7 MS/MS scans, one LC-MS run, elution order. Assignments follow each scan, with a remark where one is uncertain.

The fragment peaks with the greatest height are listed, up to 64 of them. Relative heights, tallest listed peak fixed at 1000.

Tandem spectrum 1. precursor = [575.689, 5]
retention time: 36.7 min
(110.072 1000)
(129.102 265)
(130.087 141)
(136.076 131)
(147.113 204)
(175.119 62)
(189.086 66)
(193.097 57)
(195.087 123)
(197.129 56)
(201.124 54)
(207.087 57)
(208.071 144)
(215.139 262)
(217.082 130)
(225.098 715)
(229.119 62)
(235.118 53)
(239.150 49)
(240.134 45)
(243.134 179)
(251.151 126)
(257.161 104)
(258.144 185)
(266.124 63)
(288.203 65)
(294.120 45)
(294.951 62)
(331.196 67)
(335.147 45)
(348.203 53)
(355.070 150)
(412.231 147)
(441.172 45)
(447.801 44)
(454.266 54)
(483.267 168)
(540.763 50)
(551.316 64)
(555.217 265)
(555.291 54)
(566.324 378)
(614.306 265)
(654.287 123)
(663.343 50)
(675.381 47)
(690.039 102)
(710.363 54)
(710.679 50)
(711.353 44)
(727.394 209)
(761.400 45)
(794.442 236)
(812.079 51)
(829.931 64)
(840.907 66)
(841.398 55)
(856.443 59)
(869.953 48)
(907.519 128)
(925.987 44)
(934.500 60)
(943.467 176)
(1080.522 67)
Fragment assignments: {"110.072": "imm(H)", "129.102": "y1-H2O", "130.087": "y1-NH3", "147.113": "y1", "189.086": "int SE-CO", "201.124": "int VE-CO", "207.087": "b2-H2O", "217.082": "int SE", "225.098": "b2", "229.119": "int VE", "235.118": "int HP", "243.134": "y6³⁺", "251.151": "int LH", "257.161": "y2-H2O", "258.144": "y2-NH3", "266.124": "int QH", "294.120": "b3-H2O", "348.203": "int HPL", "412.231": "y3", "441.172": "b4", "483.267": "y4", "540.763": "y9²⁺", "555.217": "b5", "614.306": "y5", "654.287": "b6", "675.381": "int PLHVEV", "710.363": "y6-NH3", "711.353": "y12²⁺", "727.394": "y6", "840.907": "b15²⁺", "856.443": "y7", "925.987": "y16-NH3²⁺", "934.500": "y16²⁺", "943.467": "y8", "1080.522": "y9"}
Candidates, best first:
- SHSENVSQHPLHVEVLHSEIMAHQK via the M+1 peak	90%
Calculated monoisotopic mass: 2872.4039 Da | Share of listed intensity explained: 66%

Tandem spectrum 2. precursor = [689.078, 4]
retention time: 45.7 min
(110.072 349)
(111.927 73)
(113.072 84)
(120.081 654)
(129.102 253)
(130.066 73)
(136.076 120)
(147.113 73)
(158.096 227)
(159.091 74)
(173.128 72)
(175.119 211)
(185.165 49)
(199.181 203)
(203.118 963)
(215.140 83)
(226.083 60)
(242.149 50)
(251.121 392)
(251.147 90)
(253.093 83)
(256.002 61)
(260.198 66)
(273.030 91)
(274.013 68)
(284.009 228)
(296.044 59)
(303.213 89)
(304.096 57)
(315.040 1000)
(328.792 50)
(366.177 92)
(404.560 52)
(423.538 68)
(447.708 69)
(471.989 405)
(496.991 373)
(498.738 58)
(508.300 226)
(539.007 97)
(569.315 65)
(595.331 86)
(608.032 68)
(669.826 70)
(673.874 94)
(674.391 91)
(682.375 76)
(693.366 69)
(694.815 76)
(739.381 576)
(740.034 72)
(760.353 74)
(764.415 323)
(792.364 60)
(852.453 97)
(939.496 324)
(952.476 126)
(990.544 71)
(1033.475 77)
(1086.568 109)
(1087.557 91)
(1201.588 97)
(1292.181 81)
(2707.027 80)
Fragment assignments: {"110.072": "imm(H)", "120.081": "imm(F)", "175.119": "y1", "251.121": "a2", "366.177": "int DIH", "508.300": "y4", "595.331": "y5", "669.826": "y12²⁺", "682.375": "y6", "739.381": "y7", "852.453": "y8", "939.496": "y9", "1086.568": "y10", "1201.588": "y11"}
Candidates, best first:
- FMEENEGHIVDIHDFSLGSSPHVR via the M+1 peak	90%
Calculated monoisotopic mass: 2751.2711 Da | Share of listed intensity explained: 32%

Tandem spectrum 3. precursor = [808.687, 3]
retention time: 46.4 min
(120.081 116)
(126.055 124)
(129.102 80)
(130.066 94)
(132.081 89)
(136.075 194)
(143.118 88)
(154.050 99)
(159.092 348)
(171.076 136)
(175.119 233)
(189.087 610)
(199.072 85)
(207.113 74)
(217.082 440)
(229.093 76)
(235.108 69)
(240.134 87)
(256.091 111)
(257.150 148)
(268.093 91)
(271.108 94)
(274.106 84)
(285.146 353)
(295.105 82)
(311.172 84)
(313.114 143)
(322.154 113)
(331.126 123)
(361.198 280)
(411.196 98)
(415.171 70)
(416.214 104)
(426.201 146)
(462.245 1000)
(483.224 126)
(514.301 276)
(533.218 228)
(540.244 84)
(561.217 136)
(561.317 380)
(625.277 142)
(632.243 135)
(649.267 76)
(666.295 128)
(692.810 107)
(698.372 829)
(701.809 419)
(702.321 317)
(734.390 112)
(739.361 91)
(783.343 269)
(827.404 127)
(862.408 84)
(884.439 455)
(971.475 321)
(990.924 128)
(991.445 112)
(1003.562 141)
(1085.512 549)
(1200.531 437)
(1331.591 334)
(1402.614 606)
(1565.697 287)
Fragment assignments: {"136.075": "imm(Y)", "159.092": "imm(W)", "175.119": "y1", "189.087": "a2", "199.072": "b2-H2O", "207.113": "int YA-CO", "217.082": "b2", "229.093": "int GGN", "235.108": "int YA", "256.091": "b3-H2O", "274.106": "b3", "313.114": "b4-H2O", "331.126": "b4", "361.198": "y2", "415.171": "int GGNW", "426.201": "b5-H2O", "462.245": "y3", "483.224": "b6-H2O", "540.244": "b7-H2O", "561.317": "y4", "666.295": "y11²⁺", "692.810": "y12-H2O²⁺", "698.372": "y5", "701.809": "y12²⁺", "783.343": "y13²⁺", "827.404": "y6", "884.439": "y7", "971.475": "y8", "1085.512": "y9", "1200.531": "y10", "1331.591": "y11", "1402.614": "y12", "1565.697": "y13"}
Candidates, best first:
- SEGGLGGNWYAMDNSGEHVTWR via the M+1 peak	80%
- SEGGLGGN[+0.9840]WYAMDNSGEHVTWR	10%

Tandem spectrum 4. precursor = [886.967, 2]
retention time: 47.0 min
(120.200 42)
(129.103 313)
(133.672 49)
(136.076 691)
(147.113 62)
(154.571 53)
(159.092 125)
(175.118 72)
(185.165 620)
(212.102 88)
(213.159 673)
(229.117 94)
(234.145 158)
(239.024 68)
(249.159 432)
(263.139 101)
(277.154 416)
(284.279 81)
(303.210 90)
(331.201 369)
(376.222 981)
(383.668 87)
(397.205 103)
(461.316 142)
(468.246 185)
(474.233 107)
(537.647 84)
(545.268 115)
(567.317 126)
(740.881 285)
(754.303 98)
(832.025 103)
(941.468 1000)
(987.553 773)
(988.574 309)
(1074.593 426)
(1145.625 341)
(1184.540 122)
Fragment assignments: {"129.103": "y1-H2O", "136.076": "imm(Y)", "147.113": "y1", "185.165": "a2", "212.102": "int NP", "213.159": "b2", "229.117": "int VE", "234.145": "y2", "249.159": "int YL-CO", "263.139": "int VY", "277.154": "int YL", "376.222": "b3", "397.205": "y3", "468.246": "y4", "474.233": "int PGGYV", "545.268": "int PGGYVA", "567.317": "y5", "941.468": "y9", "1184.540": "y11"}
Candidates, best first:
- LVYLVENPGGYVAYSK via the M+1 peak	90%
Calculated monoisotopic mass: 1770.9192 Da | Share of listed intensity explained: 64%

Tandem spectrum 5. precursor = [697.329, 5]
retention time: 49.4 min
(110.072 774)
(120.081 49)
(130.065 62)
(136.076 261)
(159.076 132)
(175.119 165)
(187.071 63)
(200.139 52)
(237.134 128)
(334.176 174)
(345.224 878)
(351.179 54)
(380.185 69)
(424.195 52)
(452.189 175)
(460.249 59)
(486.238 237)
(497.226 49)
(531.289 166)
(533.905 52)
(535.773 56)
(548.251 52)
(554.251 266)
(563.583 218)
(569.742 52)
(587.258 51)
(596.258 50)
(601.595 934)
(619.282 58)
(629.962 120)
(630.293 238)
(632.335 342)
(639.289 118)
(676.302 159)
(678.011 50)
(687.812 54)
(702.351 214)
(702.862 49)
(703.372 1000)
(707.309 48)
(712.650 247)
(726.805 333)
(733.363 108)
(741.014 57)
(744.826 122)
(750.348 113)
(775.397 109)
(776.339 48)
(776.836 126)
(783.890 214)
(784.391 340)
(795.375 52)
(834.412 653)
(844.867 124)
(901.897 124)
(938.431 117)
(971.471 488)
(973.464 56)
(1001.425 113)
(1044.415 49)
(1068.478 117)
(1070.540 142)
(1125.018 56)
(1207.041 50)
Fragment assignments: {"110.072": "imm(H)", "136.076": "imm(Y)", "159.076": "a2", "175.119": "y1", "187.071": "b2", "237.134": "int VH", "334.176": "int IYG", "345.224": "y3", "351.179": "int VHN", "424.195": "a4", "452.189": "b4", "460.249": "y4", "486.238": "y9²⁺", "531.289": "y5", "535.773": "y10²⁺", "563.583": "b14³⁺", "601.595": "b15³⁺", "632.335": "y6", "639.289": "b16³⁺", "702.351": "y13²⁺", "703.372": "y7", "712.650": "b18³⁺", "726.805": "b12²⁺", "750.348": "b19³⁺", "776.339": "b13²⁺", "776.836": "b13²⁺ 13C", "783.890": "y14²⁺", "784.391": "y14²⁺ 13C", "834.412": "y8", "844.867": "b14²⁺", "901.897": "b15²⁺", "971.471": "y9", "1044.415": "b9", "1068.478": "b18²⁺", "1070.540": "y10", "1125.018": "b19²⁺"}
Candidates, best first:
- DAQHYGGWEHRDVHNIYGLYVHMATADGLR via the M+1 peak	90%
Calculated monoisotopic mass: 3480.6170 Da | Share of listed intensity explained: 80%

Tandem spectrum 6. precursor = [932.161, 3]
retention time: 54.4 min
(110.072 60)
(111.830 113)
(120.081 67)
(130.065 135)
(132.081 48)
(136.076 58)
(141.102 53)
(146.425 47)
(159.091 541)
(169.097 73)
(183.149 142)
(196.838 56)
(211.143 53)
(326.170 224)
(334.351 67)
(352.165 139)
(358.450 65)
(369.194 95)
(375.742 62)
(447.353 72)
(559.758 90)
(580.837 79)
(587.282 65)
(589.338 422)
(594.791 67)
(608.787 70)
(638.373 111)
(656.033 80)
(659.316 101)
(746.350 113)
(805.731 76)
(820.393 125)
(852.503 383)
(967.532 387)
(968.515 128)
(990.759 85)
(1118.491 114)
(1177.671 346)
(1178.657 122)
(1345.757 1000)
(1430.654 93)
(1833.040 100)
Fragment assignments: {"110.072": "imm(H)", "141.102": "int PA-CO", "159.091": "imm(W)", "169.097": "int PA", "183.149": "int LP-CO", "211.143": "int LP", "326.170": "int PLD", "589.338": "y10²⁺", "608.787": "b11-H2O²⁺", "638.373": "y5", "659.316": "b12-H2O²⁺", "746.350": "b7-H2O", "852.503": "y7", "967.532": "y8", "1118.491": "b10-NH3", "1177.671": "y10", "1345.757": "y12"}
Candidates, best first:
- EPAIHSEGQWVTLPAPLDTINVHLR via the M+1 peak	60%
- something else	40%

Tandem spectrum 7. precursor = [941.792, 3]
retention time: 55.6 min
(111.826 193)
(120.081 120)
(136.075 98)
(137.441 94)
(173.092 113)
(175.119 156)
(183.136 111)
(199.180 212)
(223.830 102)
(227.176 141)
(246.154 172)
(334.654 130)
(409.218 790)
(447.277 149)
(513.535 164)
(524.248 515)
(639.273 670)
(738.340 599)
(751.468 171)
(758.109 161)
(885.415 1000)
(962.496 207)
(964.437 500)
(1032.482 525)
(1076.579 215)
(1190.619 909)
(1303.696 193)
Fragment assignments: {"120.081": "imm(F)", "136.075": "imm(Y)", "173.092": "int TA", "175.119": "y1", "199.180": "a2", "227.176": "b2", "246.154": "y2", "409.218": "y3", "524.248": "y4", "639.273": "y5", "738.340": "y6", "885.415": "y7", "962.496": "b8", "1032.482": "y8", "1190.619": "b10", "1303.696": "b11"}
Candidates, best first:
- ILTAERDYLDLTASNNFFVDDYAR via the M+1 peak	90%
Calculated monoisotopic mass: 2821.3559 Da | Share of listed intensity explained: 76%

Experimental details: The specimen is from Homo sapiens. Proteolysis was carried out with trypsin. Fragmentation = HCD.